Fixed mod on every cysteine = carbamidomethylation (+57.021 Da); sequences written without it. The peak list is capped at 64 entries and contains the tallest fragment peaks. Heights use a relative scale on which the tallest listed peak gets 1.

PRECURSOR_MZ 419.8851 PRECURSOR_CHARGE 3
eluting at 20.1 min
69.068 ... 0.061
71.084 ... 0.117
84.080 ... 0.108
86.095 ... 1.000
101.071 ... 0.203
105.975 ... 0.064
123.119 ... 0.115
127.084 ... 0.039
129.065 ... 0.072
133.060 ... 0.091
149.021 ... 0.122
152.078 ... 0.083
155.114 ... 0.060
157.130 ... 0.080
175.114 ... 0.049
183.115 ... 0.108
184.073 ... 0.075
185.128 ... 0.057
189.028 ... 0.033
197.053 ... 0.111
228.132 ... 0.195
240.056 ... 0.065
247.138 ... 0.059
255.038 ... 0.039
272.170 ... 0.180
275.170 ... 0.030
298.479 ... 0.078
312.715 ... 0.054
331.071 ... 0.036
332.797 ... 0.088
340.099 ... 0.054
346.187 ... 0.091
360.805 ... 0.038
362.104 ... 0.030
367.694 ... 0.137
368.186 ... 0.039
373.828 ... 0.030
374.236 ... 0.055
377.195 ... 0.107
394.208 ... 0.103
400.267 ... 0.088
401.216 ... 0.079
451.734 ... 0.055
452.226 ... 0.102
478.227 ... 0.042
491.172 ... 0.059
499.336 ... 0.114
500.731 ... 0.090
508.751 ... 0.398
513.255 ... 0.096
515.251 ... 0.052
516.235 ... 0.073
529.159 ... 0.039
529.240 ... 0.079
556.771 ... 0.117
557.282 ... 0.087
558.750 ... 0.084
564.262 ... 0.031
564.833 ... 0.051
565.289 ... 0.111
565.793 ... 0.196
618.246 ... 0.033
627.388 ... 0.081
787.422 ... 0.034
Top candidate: GAINDCGAVKPR
Estimated confidence: 0.99
Elemental formula: C51H88N18O17S
Explained intensity: 45%
Bonds covered: 8 of 11
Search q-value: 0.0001
Protein: Small ribosomal subunit protein uS8 (rps8P, I3R7P4)
Species: Haloferax mediterranei
Observed mass: 1256.633 Da
Order not shown by the fragments: G1-A2, G7-A8, P11-R12
Peak assignments:
- 272.170: y2
- 400.267: y3
- 499.336: y4
- 627.388: y6
- 787.422: y7
- 451.734: y8²⁺
- 508.751: y9²⁺
- 565.289: y10²⁺
- 377.195: y10³⁺
- 129.065: b2
- 556.771: y10-NH3²⁺
- 101.071: a2
- 228.132: int(GAV)
- 84.080: K-NH3 immonium
- 86.095: L/I immonium

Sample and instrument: Source organism: Haloferax mediterranei ATCC 33500. Sample details: strain: R-4 (ATCC 33500); material: membrane fraction (detergent micelles); genotype: wild type; treatment: anaerobic with 50 mM nitrate (denitrifying); time: 6 days anaerobic incubation; medium: 20% salt water with 0.5% yeast extract; extract: Triton X-100 solubilised membrane proteins; method: reversed-phase peptide LC, positive ESI QTOF, Auto MS/MS. The peptides result from digestion with trypsin. Spectra were acquired by CID fragmentation.